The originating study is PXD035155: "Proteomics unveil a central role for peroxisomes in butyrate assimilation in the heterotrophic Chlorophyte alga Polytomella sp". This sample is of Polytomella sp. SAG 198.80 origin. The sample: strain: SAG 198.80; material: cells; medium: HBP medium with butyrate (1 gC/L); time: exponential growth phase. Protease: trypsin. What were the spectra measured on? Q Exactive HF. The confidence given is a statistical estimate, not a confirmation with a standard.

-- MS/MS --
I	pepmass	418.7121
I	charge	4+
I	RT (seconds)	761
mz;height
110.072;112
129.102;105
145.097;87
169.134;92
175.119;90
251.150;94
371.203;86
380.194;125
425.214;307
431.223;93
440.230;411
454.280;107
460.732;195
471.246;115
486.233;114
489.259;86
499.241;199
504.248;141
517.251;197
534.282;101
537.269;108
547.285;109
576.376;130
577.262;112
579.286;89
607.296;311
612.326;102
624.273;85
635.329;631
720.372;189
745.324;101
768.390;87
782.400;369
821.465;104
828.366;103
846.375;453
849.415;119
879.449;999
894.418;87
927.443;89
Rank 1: EHLHLPVTC(+57.02)VDHSK (90%)
Calculated monoisotopic mass: 1670.8199 Da; Precursor mass error: -0.3 ppm; Explained intensity: 26%; Cleavages seen: 6 of 13; Protein: GMP synthase [glutamine-hydrolyzing] (PPAR00522_LOCUS17703, A0A7S0YS74); Position in protein: 277-290; Stretches of unproven order: E1-L3, L5-V7, C9-V10, H12-K14
Assignments: 846.375 is y7, 499.241 is b4-H2O, 517.251 is b4, 380.194 is b3, 486.233 is y4, 110.072 is imm H, 129.102 is y1-H2O, 828.366 is y7-H2O, 612.326 is b5-H2O, 745.324 is y6, 927.443 is y8-H2O, 371.203 is y3, 489.259 is a4